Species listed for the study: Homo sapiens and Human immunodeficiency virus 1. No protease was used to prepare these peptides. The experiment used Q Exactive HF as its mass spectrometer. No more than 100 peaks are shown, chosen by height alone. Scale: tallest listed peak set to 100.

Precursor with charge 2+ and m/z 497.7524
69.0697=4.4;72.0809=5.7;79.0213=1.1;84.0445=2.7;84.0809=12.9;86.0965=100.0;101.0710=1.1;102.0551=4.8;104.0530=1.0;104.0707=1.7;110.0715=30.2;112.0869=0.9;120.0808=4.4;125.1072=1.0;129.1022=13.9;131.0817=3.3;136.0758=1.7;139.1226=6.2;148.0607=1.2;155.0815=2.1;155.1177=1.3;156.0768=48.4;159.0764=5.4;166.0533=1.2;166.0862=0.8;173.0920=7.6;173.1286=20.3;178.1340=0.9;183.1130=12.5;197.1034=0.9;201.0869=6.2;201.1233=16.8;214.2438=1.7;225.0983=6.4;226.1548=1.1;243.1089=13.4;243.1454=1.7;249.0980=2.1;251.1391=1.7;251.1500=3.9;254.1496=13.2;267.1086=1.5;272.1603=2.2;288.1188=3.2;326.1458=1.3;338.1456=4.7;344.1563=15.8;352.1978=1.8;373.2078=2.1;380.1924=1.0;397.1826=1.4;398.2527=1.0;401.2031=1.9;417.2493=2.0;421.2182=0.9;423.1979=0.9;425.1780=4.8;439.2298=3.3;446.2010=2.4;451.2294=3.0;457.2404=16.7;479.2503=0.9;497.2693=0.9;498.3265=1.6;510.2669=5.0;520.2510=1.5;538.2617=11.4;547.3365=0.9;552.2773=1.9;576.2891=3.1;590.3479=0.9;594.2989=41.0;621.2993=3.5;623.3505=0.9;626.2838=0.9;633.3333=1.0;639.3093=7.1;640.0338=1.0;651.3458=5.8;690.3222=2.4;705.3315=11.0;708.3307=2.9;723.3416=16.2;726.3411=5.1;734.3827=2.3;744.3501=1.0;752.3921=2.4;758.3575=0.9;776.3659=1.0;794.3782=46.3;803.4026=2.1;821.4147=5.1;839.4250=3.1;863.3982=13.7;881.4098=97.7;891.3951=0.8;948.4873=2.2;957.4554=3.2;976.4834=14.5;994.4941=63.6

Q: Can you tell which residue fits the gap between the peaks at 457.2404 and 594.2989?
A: A gap of 137.0585 fits histidine (H), residue mass 137.0589.

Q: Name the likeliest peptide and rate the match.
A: ISAEHLTSH
Assignment confidence: 0.99

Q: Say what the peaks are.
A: 84.0445 [immonium E-H2O], 86.0965 [immonium L/I], 102.0551 [immonium E], 110.0715 [immonium H], 131.0817 [SA-CO internal], 156.0768 [y1], 159.0764 [SA internal], 173.0920 [AE-CO internal], 173.1286 [a2], 183.1130 [b2-H2O], 201.0869 [AE internal], 201.1233 [b2], 225.0983 [y2-H2O], 243.1089 [y2], 249.0980 [EH-H2O internal], 251.1500 [HL internal], 254.1496 [b3-H2O], 267.1086 [EH internal], 272.1603 [b3], 288.1188 [SAE internal], 326.1458 [y3-H2O], 338.1456 [AEH internal], 344.1563 [y3], 352.1978 [HLT internal], 373.2078 [a4], 380.1924 [EHL internal], 401.2031 [b4], 425.1780 [SAEH internal], 439.2298 [y4-H2O], 451.2294 [AEHL internal], 457.2404 [y4], 510.2669 [a5], 520.2510 [b5-H2O], 538.2617 [b5], 576.2891 [y5-H2O], 594.2989 [y5], 623.3505 [a6], 633.3333 [b6-H2O], 651.3458 [b6], 705.3315 [y6-H2O], 723.3416 [y6], 734.3827 [b7-H2O], 752.3921 [b7], 776.3659 [y7-H2O], 794.3782 [y7], 821.4147 [b8-H2O], 839.4250 [b8], 863.3982 [y8-H2O], 881.4098 [y8], 994.4941 [parent]